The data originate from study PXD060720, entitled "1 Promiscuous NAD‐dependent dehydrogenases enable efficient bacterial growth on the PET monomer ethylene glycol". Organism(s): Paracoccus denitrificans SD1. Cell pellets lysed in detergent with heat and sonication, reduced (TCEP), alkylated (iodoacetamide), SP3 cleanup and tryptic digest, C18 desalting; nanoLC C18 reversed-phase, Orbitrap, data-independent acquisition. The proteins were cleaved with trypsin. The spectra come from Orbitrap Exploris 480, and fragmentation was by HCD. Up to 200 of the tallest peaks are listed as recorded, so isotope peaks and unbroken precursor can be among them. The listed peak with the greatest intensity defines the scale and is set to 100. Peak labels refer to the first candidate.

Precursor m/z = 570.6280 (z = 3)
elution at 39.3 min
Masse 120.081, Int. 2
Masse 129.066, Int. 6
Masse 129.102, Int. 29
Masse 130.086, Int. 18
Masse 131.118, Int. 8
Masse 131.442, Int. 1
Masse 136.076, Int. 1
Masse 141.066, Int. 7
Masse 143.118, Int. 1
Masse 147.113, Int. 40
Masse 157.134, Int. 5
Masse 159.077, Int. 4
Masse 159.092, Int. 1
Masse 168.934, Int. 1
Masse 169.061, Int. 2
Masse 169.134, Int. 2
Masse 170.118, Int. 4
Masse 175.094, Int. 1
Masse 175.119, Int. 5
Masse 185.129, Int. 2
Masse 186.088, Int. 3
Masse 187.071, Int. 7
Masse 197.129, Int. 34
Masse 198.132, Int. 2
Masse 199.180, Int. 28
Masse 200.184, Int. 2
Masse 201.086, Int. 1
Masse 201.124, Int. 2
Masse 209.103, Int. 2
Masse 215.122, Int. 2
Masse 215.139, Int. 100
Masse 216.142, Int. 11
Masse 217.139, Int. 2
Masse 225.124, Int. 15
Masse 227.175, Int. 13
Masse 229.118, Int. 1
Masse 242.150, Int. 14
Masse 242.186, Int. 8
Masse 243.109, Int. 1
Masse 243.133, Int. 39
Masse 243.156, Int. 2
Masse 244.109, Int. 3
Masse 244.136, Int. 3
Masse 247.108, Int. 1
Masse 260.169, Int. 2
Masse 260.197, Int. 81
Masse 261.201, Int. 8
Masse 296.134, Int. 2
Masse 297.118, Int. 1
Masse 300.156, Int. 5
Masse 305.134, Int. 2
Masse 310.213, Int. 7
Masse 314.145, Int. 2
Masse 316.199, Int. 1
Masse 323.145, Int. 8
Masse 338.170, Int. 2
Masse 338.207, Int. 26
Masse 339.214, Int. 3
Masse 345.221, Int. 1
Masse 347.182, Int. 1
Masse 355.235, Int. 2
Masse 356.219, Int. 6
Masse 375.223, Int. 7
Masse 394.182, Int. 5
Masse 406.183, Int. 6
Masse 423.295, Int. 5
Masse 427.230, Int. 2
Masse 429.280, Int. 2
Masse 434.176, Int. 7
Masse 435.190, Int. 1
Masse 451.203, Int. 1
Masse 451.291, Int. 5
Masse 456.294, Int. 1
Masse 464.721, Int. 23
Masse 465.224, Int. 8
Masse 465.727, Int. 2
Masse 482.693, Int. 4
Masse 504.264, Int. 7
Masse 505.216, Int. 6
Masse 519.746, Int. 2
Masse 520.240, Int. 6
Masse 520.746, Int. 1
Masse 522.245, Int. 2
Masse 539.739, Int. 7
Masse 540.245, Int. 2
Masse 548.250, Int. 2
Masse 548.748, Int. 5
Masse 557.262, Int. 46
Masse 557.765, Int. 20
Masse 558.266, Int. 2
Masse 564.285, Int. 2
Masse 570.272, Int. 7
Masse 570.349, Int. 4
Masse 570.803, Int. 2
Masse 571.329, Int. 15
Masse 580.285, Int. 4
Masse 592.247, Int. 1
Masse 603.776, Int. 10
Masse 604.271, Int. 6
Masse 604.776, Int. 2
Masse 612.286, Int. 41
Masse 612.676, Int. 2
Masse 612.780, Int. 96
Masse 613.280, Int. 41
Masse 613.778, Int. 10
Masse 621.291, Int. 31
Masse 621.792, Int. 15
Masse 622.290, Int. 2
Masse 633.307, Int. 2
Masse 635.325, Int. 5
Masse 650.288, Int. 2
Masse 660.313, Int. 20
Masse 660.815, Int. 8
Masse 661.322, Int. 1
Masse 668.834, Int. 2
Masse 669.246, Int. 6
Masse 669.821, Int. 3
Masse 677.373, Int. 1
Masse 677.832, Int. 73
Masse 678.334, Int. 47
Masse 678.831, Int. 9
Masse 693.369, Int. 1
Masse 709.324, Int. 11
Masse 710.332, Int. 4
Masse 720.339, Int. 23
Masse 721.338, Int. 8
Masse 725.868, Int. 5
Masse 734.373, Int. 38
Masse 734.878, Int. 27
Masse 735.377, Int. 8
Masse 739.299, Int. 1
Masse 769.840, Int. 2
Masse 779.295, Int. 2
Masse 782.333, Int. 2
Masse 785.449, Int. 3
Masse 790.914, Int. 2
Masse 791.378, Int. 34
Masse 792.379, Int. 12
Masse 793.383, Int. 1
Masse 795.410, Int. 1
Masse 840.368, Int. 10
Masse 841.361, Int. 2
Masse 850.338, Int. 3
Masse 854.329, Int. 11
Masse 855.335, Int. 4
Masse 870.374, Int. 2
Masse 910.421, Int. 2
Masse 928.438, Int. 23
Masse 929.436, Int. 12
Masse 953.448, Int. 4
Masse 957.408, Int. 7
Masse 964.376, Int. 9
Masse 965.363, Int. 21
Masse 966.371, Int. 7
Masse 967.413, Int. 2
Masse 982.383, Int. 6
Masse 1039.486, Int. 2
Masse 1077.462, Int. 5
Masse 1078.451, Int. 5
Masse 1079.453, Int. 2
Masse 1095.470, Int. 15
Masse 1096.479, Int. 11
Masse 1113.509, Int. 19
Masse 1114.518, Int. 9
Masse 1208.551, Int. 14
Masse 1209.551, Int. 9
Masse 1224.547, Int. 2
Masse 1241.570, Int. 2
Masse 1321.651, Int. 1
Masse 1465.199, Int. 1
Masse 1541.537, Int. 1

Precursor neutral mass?
Mass (neutral) 1708.862 Da, computed as (m/z − 1.00728) × 3.

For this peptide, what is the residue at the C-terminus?
K (lysine).

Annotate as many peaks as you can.
- y1 +K, 147.113
- y2 +L, 260.197
- y3 +D, 375.223
- y4 +E, 504.264
- y5 +E, 633.307
- y6 +S, 720.339
- y7 +A, 791.378
- y8 +H, 928.438
- y8 2+, 464.721
- y10 +GQ, 1113.509
- y10 2+, 557.262
- y11 +Q, 1241.570
- y11 2+, 621.291
- y12 2+ +L, 677.832
- y13 2+ +L, 734.373
- y14 2+ +L, 790.914
- b2 +EL, 243.133
- b3 +L, 356.219
- y1-H2O, 129.102
- y1-NH3, 130.086
- y2-H2O, 242.186
- y8-H2O, 910.421
- y9-H2O 2+, 519.746
- y9-NH3 2+, 520.240
- y10-NH3 2+, 548.748
- y11-NH3, 1224.547
- y11-H2O 2+, 612.286
- y11-NH3 2+, 612.780
- y12-H2O 2+, 668.834
- y13-NH3 2+, 725.868
- b2-H2O, 225.124
- b3-H2O, 338.207
- b4-H2O, 451.291
- a2, 215.139
- AS-H2O internal, 141.066
- AS internal, 159.077
- QG internal, 186.088
- LL-CO internal, 199.180
- DL-CO internal, 201.124
- HA internal, 209.103
- LL internal, 227.175
- DL internal, 229.118
- LQ internal, 242.150
- HAS internal, 296.134
- QGQ internal, 314.145
- GQH internal, 323.145
- LLQ internal, 355.235
- GQHA internal, 394.182
- LQGQ internal, 427.230
- QGQH internal, 451.203
- LL-CO internal iso1, 200.184
- a2 iso1, 216.142
- b2 iso1, 244.136
- y2 iso1, 261.201
- b3-H2O iso1, 339.214
- y8 2+ iso1, 465.224
- y8 2+ iso2, 465.727
- y9-NH3 2+ iso1, 520.746
- y10 2+ iso1, 557.765
- y10 2+ iso2, 558.266
- y11-NH3 2+ iso1, 613.280
- y11-NH3 2+ iso2, 613.778
- y11 2+ iso1, 621.792
- y11 2+ iso2, 622.290
- y12 2+ iso1, 678.334
- y12 2+ iso2, 678.831
- y6 iso1, 721.338
- y13 2+ iso1, 734.878
- y13 2+ iso2, 735.377
- y7 iso1, 792.379
- y7 iso2, 793.383
- y8 iso1, 929.436
- y10 iso1, 1114.518

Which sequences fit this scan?
1) ELLLQGQHASEEDLK [very strong, 99%]